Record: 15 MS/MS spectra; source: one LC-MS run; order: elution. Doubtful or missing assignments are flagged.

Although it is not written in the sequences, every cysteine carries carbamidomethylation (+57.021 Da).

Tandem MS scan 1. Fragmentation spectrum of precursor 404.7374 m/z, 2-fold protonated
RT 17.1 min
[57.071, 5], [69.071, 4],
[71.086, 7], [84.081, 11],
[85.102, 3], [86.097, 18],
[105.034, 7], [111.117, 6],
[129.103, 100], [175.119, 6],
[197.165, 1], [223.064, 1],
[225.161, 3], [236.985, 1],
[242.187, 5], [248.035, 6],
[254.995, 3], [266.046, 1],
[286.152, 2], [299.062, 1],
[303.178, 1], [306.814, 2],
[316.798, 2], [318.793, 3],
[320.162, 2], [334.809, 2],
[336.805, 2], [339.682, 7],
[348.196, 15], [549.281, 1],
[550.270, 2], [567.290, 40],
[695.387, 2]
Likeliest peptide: none found
Measured neutral mass: 807.460 Da

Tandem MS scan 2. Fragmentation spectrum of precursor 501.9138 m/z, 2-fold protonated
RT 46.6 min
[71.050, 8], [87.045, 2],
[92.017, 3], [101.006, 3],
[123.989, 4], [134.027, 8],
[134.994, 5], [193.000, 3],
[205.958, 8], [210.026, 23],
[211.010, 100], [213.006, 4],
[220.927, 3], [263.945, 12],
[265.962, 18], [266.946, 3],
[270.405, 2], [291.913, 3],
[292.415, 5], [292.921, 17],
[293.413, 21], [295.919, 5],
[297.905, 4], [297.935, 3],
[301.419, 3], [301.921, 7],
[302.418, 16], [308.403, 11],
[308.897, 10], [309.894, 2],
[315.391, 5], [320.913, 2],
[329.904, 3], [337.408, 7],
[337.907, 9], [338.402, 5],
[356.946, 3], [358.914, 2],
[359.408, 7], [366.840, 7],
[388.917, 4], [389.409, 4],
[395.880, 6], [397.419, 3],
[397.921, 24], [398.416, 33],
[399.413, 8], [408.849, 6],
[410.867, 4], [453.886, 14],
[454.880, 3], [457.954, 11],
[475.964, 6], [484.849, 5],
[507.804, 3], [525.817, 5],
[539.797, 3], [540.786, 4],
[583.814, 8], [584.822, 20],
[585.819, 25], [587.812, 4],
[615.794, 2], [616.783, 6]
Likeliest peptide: unknown
Measured neutral mass: 1001.813 Da

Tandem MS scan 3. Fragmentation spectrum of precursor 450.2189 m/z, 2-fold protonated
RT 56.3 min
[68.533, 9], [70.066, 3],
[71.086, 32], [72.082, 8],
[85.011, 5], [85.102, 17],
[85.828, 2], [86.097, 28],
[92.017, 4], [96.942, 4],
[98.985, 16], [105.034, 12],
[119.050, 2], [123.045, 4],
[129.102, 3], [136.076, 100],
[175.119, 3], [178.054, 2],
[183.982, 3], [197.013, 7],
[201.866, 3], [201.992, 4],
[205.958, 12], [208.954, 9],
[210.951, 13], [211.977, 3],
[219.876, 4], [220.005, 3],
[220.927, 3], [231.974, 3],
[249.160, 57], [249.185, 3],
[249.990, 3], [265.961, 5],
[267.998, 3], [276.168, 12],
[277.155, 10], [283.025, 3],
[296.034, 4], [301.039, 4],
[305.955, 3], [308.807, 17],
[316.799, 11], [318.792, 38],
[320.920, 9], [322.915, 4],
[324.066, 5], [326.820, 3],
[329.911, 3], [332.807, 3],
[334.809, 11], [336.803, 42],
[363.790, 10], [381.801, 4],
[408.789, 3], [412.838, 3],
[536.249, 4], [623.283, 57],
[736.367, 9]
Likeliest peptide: YLSMETR [likely]
Measured neutral mass: 898.423 Da
Annotation:
  86.097 imm L/I
  136.076 imm Y
  175.119 y1
  249.160 a2
  276.168 y2
  277.155 b2
  536.249 y4
  623.283 y5
  736.367 y6

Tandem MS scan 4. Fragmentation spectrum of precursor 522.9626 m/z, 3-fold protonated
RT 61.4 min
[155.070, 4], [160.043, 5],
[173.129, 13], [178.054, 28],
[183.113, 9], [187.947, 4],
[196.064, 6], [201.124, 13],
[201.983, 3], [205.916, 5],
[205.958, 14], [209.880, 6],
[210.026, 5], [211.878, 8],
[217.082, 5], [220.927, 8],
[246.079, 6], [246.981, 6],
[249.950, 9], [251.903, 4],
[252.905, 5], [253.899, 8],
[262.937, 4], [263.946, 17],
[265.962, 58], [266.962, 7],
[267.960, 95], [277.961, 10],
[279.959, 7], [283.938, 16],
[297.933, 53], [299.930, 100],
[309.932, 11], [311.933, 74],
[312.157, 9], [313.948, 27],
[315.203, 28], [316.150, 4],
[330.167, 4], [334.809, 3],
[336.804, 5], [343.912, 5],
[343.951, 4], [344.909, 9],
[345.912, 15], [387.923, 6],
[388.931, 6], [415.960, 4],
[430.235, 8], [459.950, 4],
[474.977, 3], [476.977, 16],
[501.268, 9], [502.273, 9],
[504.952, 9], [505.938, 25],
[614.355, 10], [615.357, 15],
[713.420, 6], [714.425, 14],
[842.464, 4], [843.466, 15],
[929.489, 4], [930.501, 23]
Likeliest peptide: unidentified
Measured neutral mass: 1565.866 Da
A peptide near this m/z would explain some peaks: ISEVIADPAK [z=2] - b2 201.124, y3 315.203, b3 330.167, y5 501.268, y6 614.355, y7 713.420, y8 842.464, y9 929.489

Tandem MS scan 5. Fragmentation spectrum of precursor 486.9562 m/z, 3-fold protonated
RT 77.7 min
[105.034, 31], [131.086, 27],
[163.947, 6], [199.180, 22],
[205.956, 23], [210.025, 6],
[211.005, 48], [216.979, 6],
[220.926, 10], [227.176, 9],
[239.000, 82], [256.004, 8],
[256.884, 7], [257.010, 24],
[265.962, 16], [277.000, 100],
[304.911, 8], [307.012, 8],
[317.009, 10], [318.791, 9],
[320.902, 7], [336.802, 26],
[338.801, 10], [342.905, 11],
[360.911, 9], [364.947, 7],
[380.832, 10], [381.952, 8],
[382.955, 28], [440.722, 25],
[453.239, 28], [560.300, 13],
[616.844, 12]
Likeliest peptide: LLLTLPENHPRR [likely]
Measured neutral mass: 1457.847 Da
Annotation:
  199.180 a2
  227.176 b2
  453.239 y7++
  560.300 y9++
  616.844 y10++

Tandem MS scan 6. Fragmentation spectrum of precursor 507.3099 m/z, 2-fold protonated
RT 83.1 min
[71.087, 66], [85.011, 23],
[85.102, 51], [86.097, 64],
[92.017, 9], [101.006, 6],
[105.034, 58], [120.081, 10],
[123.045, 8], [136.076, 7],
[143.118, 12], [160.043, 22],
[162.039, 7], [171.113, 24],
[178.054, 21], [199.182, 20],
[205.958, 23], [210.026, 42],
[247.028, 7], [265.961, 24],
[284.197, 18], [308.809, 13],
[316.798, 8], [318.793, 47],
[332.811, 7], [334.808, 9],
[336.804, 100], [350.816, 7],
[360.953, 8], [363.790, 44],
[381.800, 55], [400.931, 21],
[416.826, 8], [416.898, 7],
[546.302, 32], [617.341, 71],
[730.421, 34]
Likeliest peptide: GILIAGVTNR [likely]
Measured neutral mass: 1012.605 Da
Annotation:
  86.097 imm L/I
  143.118 a2
  171.113 b2
  284.197 b3
  546.302 y5
  617.341 y6
  730.421 y7

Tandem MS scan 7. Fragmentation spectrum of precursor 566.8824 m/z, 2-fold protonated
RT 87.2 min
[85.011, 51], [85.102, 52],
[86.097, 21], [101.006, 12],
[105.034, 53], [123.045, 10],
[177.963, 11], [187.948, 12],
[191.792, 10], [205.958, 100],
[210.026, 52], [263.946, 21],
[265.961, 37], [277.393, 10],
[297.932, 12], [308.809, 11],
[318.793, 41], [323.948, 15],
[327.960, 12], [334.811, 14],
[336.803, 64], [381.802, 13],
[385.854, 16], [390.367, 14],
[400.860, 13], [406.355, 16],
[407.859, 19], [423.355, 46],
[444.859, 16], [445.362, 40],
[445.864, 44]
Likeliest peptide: none found
Measured neutral mass: 1131.750 Da

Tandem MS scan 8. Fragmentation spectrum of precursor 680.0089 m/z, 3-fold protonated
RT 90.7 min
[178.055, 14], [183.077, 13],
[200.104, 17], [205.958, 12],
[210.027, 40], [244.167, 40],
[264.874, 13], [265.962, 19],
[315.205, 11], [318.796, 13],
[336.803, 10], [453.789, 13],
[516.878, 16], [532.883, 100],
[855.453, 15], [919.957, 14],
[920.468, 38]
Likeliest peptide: AQETMSRKEWYDVVAPK [very likely]
PTMs: none | Formula: C90H140N24O28S | Precursor mass error: +2.9 ppm | Bond coverage: 4 of 16 | Measured neutral mass: 2037.005 Da
Annotation:
  183.077 b2-NH3
  200.104 b2
  244.167 y2
  315.205 y3
  855.453 y14++
  919.957 y15++

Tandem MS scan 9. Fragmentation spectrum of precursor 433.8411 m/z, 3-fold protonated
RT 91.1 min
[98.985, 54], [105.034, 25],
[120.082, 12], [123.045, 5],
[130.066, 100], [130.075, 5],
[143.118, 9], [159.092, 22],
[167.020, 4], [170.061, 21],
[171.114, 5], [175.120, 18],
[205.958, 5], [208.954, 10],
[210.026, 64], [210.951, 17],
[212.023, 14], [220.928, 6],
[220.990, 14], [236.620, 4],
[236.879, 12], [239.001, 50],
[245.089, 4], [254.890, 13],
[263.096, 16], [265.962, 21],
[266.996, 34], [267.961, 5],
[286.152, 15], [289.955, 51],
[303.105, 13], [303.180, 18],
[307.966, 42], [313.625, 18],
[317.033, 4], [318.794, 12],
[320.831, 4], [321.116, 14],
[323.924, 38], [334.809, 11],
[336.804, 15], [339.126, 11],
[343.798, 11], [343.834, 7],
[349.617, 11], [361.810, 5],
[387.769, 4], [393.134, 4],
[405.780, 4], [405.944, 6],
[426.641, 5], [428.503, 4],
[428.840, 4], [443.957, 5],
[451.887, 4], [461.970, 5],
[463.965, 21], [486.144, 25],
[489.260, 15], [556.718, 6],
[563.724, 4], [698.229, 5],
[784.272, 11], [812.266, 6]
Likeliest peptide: no peptide assigned
Measured neutral mass: 1298.501 Da

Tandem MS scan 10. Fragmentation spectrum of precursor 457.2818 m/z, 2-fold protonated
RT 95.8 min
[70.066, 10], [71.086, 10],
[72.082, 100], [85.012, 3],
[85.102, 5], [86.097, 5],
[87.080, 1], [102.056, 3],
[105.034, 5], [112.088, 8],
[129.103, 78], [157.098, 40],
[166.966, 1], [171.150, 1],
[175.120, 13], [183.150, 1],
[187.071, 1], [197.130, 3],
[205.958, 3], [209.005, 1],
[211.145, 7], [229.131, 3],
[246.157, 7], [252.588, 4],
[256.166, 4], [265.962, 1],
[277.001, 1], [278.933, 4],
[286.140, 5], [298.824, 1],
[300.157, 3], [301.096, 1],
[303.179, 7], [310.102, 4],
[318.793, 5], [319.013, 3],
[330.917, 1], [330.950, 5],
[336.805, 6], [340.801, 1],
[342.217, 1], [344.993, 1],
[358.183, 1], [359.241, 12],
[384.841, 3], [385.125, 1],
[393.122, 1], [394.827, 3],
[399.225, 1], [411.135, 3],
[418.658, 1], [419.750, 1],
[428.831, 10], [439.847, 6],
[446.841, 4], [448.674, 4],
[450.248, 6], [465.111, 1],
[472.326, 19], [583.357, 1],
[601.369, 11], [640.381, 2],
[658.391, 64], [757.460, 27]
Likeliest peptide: RVDAIIAR [very likely]
PTMs: none | Formula: C39H72N14O11 | Precursor mass error: -1.6 ppm | Bond coverage: 6 of 7 | Protein: non-specific serine/threonine protein kinase (LtaPh_3202700, A0A640KNT0) | Residues: 478-485 | Measured neutral mass: 912.549 Da
Annotation:
  72.082 imm V
  86.097 imm L/I
  112.088 imm R-NH3
  175.120 y1
  187.071 int(DA)
  229.131 y2-NH3
  246.157 y2
  286.140 int(VDA)
  300.157 int(DAI)
  342.217 y3-NH3
  359.241 y3
  399.225 int(VDAI)
  472.326 y4
  640.381 y6-H2O
  658.391 y6
  757.460 y7

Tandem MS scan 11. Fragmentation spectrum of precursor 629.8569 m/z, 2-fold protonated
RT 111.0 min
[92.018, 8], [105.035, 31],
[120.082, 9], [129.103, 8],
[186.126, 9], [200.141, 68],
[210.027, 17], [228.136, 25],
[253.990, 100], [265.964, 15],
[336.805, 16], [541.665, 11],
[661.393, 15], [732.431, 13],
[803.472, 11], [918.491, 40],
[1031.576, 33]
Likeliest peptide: NLLDAATLAASAK [very likely]
PTMs: none | Formula: C54H95N15O19 | Precursor mass error: +5.1 ppm | Bond coverage: 5 of 12 | Measured neutral mass: 1257.699 Da
Annotation:
  129.103 y1-H2O
  200.141 a2
  228.136 b2
  661.393 y7
  732.431 y8
  803.472 y9
  918.491 y10
  1031.576 y11

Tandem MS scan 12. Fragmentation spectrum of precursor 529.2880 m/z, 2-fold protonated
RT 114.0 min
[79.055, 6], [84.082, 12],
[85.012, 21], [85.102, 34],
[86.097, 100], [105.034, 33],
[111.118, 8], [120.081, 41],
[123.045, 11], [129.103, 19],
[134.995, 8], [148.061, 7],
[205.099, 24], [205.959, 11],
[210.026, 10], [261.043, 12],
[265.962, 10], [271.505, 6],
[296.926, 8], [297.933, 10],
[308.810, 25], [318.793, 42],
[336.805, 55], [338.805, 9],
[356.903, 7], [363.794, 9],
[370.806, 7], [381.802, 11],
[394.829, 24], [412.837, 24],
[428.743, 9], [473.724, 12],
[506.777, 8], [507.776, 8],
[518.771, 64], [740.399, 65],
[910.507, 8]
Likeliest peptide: FVAHLLGETA [long shot]
Measured neutral mass: 1056.561 Da
Annotation:
  86.097 imm L/I
  120.081 imm F
  740.399 y7
  910.507 y9

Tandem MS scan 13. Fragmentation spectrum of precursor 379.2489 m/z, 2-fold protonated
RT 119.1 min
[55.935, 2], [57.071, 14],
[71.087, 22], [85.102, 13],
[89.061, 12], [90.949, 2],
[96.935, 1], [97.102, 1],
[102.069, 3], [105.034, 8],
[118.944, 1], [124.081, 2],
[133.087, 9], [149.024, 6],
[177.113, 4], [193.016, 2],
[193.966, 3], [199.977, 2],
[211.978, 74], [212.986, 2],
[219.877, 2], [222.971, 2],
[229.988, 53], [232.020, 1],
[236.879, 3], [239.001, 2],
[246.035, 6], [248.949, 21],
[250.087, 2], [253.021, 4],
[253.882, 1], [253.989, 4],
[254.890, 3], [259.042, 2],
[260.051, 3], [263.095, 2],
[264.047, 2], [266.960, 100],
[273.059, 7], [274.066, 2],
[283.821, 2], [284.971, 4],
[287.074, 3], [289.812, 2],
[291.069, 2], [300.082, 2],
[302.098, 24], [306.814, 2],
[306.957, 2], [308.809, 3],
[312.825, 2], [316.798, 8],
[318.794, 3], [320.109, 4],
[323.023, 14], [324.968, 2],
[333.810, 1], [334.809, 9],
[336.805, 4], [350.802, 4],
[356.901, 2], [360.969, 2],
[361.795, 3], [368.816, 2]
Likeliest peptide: no confident match
Measured neutral mass: 756.483 Da

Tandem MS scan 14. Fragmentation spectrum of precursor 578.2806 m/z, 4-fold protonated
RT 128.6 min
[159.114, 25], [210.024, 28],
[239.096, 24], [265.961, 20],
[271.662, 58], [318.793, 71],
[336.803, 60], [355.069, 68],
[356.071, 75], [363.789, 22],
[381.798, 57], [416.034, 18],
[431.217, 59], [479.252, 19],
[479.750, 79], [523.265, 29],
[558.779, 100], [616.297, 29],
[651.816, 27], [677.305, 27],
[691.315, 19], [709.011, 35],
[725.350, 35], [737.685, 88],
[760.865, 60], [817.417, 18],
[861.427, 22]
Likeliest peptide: no peptide assigned
Measured neutral mass: 2309.093 Da

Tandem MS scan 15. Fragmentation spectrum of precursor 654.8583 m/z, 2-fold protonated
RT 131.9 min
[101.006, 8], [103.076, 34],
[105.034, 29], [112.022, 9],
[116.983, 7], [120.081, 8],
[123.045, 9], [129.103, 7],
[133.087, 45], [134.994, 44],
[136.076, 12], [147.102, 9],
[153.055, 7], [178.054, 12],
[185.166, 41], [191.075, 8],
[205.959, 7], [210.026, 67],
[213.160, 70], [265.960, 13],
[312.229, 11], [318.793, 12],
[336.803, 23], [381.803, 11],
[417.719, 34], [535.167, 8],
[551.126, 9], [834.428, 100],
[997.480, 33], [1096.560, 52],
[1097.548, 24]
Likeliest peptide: unidentified
Measured neutral mass: 1307.702 Da

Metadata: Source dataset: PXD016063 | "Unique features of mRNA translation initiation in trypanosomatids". Organisms in this study: Leishmania tarentolae and Trypanosoma cruzi strain CL Brener. Enzyme: trypsin. Data were collected on Q Exactive.